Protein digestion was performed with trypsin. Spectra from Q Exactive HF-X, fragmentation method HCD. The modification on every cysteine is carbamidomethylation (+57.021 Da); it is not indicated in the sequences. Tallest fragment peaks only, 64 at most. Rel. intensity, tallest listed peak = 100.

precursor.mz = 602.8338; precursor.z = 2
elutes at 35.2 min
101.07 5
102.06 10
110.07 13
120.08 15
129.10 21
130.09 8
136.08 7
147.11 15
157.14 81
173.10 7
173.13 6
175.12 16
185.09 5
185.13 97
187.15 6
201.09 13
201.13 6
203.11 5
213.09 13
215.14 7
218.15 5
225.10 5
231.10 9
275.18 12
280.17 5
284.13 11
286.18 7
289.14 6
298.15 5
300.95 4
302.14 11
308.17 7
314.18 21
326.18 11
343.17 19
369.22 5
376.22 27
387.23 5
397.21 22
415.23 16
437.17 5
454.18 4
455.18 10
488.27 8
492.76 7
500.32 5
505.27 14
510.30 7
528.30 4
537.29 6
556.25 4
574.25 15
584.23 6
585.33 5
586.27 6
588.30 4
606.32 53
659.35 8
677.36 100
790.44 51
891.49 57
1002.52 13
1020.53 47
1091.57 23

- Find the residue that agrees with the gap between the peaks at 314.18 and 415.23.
  A residue mass of 101.05, that of threonine (T), matches the observed gap of 101.05.

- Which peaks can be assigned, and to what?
  147.11 y1+ | 218.15 y2+ | 275.18 y3+ | 376.22 y4+ | 505.27 y5+ | 606.32 y6+ | 677.36 y7+ | 790.44 y8+ | 891.49 y9+ | 1020.53 y10+ | 1091.57 y11+ | 185.13 b2+ | 314.18 b3+ | 415.23 b4+ | 129.10 y1-H2O+ | 130.09 y1-NH3+ | 201.13 y2-NH3+ | 659.35 y7-H2O+ | 1002.52 y10-H2O+ | 537.29 y11-H2O++ | 397.21 b4-H2O+ | 510.30 b5-H2O+ | 157.14 a2+ | 286.18 a3+ | 387.23 a4+ | 173.10 internal AT | 187.15 internal TL-CO | 201.09 internal AE | 203.11 internal ET-CO | 213.09 internal ET-H2O | 215.14 internal TL | 231.10 internal ET | 284.13 internal AET-H2O | 302.14 internal AET | 102.06 imm. E

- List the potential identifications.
  LAETLATETGAK, 0.99

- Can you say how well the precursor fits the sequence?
  The calculated m/z is 602.8246, so the error is +15.2 ppm.

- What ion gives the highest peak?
  What appears at m/z 677.36 is y7+, namely the last 7 residues (ATETGAK), charge 1+.

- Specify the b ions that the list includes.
  b2, b3 and b4.